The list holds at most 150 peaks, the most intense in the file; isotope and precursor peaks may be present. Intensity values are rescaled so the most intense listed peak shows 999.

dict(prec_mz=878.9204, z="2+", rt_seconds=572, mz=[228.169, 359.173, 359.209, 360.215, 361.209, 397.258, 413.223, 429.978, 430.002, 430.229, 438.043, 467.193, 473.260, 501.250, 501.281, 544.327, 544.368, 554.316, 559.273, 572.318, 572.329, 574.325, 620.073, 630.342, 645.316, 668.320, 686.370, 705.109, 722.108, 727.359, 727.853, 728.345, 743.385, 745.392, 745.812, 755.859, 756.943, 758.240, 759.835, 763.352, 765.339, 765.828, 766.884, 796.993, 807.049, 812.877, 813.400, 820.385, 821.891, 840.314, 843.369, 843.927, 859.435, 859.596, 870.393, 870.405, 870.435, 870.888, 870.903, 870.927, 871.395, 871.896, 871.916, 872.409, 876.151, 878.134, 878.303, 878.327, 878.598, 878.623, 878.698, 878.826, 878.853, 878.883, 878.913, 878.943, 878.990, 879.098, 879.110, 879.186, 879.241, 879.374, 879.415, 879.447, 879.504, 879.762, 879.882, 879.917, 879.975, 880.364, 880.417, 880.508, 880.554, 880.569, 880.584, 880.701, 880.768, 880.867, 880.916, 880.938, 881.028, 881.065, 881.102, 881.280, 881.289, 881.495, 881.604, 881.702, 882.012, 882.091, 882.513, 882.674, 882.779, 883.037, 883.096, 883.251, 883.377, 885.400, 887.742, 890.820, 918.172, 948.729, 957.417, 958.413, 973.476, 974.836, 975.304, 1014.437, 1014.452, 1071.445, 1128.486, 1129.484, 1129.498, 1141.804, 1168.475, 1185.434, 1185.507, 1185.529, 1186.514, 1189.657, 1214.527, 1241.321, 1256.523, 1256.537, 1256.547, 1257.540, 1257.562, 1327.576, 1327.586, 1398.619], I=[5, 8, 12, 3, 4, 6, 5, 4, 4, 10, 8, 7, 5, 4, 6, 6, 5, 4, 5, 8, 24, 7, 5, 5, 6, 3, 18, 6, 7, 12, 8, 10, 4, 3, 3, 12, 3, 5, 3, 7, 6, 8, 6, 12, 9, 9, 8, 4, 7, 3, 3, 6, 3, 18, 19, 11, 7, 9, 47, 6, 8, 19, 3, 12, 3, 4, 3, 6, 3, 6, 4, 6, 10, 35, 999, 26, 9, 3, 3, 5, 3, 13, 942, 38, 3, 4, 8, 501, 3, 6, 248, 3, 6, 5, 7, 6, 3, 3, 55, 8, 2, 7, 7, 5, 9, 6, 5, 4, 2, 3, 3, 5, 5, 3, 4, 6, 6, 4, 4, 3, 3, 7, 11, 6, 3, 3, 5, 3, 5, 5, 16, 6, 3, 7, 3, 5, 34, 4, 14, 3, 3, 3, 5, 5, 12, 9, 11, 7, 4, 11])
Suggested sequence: VKMAAAGGGGGGGRYYGGGN
Match confidence: 0.99
Chemical formula: C73H113N25O24S
Mass error: +8.6 ppm
Explained intensity: 33%
Bond coverage: 14 of 19
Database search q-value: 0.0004
Protein match: Heterogeneous nuclear ribonucleoprotein L (Hnrnpl, Q8R081)
Residues: 33-52
Measured neutral mass: 1755.826 Da
Residues the ladder does not order: V1-K2, G13-Y15
Identified fragments: b2 228.17; b3 359.21; b3 13C 360.22; b4-17 413.22; y5 467.19; b5 501.28; a6 544.33; b6-18 554.32; b6 572.32; b8 686.37; b16(2+) 727.36; b9 743.39; b17(2+) 755.86; y18(2+) 765.34; b19(2+) 812.88; y8 843.37; parent-17(2+) 870.41; parent(2+) 878.91; y9-17 883.38; y10 957.42; y10 13C 958.41; y11 1014.44; y12 1071.45; y13 1128.49; y13 13C 1129.48; y13 13C 1129.50; y14-17 1168.48; y14 1185.51; y14 13C 1186.51; y15 1256.54; y16 1327.58; y17 1398.62

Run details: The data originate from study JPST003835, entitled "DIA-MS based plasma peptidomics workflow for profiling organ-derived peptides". Origin (species): Mus musculus. The spectra come from peptides that were not subjected to protease digestion. The instrument in this experiment was timsTOF HT.